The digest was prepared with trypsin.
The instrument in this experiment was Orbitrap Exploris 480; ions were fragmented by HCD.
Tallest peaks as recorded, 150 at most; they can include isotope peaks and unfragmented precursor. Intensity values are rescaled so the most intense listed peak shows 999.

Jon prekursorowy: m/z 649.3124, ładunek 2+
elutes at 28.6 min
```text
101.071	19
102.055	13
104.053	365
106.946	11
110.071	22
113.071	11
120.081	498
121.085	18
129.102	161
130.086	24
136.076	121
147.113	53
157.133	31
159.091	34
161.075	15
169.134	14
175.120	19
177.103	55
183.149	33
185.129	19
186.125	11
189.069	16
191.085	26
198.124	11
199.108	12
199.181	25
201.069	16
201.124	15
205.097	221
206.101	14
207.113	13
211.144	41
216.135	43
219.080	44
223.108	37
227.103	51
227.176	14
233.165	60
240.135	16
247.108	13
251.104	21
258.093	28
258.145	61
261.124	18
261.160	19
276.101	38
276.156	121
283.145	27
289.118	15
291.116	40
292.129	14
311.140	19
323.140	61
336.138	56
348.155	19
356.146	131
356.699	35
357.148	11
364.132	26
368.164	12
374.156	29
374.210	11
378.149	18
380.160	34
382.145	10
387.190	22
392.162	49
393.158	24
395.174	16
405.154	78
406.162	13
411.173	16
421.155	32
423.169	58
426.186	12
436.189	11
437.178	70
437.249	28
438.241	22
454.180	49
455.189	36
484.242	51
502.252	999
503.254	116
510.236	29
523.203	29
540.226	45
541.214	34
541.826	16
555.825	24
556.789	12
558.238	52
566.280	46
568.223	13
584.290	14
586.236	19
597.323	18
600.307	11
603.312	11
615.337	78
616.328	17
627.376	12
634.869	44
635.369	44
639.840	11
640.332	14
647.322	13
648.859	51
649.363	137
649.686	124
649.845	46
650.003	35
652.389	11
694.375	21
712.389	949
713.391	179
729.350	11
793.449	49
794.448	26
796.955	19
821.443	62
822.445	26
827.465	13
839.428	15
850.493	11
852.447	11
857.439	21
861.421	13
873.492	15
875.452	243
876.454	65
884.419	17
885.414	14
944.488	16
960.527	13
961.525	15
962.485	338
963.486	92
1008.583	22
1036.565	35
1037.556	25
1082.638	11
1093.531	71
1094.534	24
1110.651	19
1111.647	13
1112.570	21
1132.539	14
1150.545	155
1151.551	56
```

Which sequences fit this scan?
FGMSYPLPEEK, 0.99

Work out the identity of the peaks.
y4 at 502.252, y6 at 712.389, imm(F) at 120.081, imm(M) at 104.053, y8 at 962.485, y7 at 875.452, b2 at 205.097, y6 iso1 at 713.391, y1-H2O at 129.102, y10 at 1150.545, internal PEE at 356.146, imm(Y) at 136.076, y2 at 276.156, y4 iso1 at 503.254, y8 iso1 at 963.486, y5 at 615.337, y9 at 1093.531, y7 iso1 at 876.454, y2-H2O at 258.145, b4 at 423.169, y10 iso1 at 1151.551, b3 at 336.138, a2 at 177.103, y1 at 147.113, a5 at 558.238, y4-H2O at 484.242, internal PE at 227.103, internal PLPEE at 566.280, internal MS at 219.080, internal PL at 211.144, internal GMS at 276.101, internal SY-CO at 223.108, y6^2 at 356.699, internal PL-CO at 183.149, internal GMS-H2O at 258.093, internal MS-CO at 191.085, internal MSY-H2O at 364.132, y1-NH3 at 130.086, y9 iso1 at 1094.534, y3-H2O at 387.190, y6-H2O at 694.375, y7-H2O at 857.439, internal SY at 251.104, b5 at 586.236, internal SYP at 348.155, imm(F) iso1 at 121.085, internal YP at 261.124, y5-H2O at 597.323, a4 at 395.174, internal GM at 189.069, internal MS-H2O at 201.069, internal GM-CO at 161.075, b2 iso1 at 206.101, y10-H2O at 1132.539, imm(E) at 102.055, b5-H2O at 568.223, internal PE-CO at 199.108, internal YPL at 374.210, internal PEE iso1 at 357.148, internal MSY at 382.145

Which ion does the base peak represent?
The ion y4 accounts for m/z 502.252: the last 4 residues (PEEK), charge 1+.